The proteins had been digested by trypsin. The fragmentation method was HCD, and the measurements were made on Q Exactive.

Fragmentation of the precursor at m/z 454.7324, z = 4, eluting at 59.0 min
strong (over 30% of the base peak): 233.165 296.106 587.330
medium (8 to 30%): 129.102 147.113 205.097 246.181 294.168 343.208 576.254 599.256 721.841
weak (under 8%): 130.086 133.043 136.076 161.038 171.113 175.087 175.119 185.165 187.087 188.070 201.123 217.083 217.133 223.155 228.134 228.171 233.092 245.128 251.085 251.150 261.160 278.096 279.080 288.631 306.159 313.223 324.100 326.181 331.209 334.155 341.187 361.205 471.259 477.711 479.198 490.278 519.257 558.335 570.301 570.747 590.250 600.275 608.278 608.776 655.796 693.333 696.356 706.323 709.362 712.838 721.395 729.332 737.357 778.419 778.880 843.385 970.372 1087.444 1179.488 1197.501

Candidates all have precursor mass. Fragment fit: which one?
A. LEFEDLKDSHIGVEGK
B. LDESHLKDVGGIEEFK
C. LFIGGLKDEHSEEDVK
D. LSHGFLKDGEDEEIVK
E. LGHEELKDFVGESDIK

C fits best. Matching the b and y ions to the spectrum gives 1 for A, 2 for B, 11 for C, 4 for D and 3 for E.

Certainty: 0.99
Fragment assignments: 233.17 a(2); 246.18 y(2); 129.10 y(1)-H2O; 147.11 y(1); 721.84 y(13) 2+; 130.09 y(1)-NH3; 261.16 b(2); 706.32 y(6); 1087.44 y(9); 228.17 y(2)-H2O; 608.78 y(10) 2+ 13C; 608.28 y(10) 2+; 519.26 y(14) 3+; 712.84 y(13)-H2O 2+; 228.13 int IGG; 361.21 y(3); 843.39 y(7); 477.71 y(8)-H2O 2+; 693.33 y(12) 2+